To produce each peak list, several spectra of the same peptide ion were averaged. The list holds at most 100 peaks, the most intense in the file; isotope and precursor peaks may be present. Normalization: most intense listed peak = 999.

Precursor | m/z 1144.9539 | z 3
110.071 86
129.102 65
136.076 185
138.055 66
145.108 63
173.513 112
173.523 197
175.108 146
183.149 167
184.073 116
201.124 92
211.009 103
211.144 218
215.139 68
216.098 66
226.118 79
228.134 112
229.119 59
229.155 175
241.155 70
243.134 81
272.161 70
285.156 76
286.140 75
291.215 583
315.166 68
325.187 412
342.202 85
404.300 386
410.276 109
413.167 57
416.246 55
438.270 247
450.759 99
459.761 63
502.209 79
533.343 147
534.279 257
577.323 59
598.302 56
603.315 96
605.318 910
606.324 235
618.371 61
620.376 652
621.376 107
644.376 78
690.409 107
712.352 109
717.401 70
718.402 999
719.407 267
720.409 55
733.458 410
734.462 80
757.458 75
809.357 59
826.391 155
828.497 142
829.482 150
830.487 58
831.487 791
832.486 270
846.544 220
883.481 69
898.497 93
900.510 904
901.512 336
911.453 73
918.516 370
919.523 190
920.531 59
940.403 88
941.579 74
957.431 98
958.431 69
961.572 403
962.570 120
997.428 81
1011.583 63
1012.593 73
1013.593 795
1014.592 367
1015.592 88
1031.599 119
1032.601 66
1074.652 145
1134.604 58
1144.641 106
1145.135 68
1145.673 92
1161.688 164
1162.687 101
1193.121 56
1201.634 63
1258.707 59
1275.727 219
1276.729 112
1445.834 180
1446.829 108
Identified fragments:
- 291.215: y1
- 404.300: y2
- 533.343: y3
- 620.376: y4
- 733.458: y5
- 846.544: y6
- 961.572: y7
- 1074.652: y8
- 1161.688: y9
- 1275.727: y10
- 1445.834: y12
- 1201.634: y20^2
- 534.279: b4
- 605.318: b5
- 718.402: b6
- 831.487: b7
- 918.516: b8
- 1031.599: b9
- 1258.707: y10-NH3
- 1193.121: y20-NH3^2
- 900.510: b8-H2O
- 1013.593: b9-H2O
- 577.323: a5
- 690.409: a6
- 183.149: int. IP-CO
- 201.124: int. LS
- 211.144: int. IP
- 215.139: int. EI-CO
- 228.134: int. IN
- 229.119: int. ID
- 243.134: int. EI
- 285.156: int. GLN
- 315.166: int. LNS
- 325.187: int. PIN
- 342.202: int. IDI
- 438.270: int. IPIN
- 502.209: int. NLC[Carbamidomethyl]N
- 598.302: int. PINLC[Carbamidomethyl]
- 712.352: int. PINLC[Carbamidomethyl]N
- 145.108: intact tag
- 606.324: b5 M+1
- 621.376: y4 M+1
- 719.407: b6 M+1
- 720.409: b6 M+2
- 734.462: y5 M+1
- 832.486: b7 M+1
- 901.512: b8-H2O M+1
- 919.523: b8 M+1
- 920.531: b8 M+2
- 962.570: y7 M+1
- 1014.592: b9-H2O M+1
- 1015.592: b9-H2O M+2
- 1032.601: b9 M+1
- 1162.687: y9 M+1
- 1276.729: y10 M+1
- 1446.829: y12 M+1
Call: [iTRAQ4plex]-AFGNALLSIPINLC[Carbamidomethyl]NNMGLNSIDIISEIK[iTRAQ4plex] - 99%
Mods: an iTRAQ 4-plex tag on the N-terminus, carbamidomethylation on C14 and an iTRAQ 4-plex tag on K29; Formula: C146[13C]6H254N38[15N]2O45S2; Calculated mass: 3431.8400 Da; Share of listed intensity explained: 77%; Backbone bonds with an ion: 17 of 28; Residues whose order the peaks leave open: A1-N4, P10-M17, G18-L19

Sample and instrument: Sample species: Plasmodium falciparum. Fragmentation mode: HCD.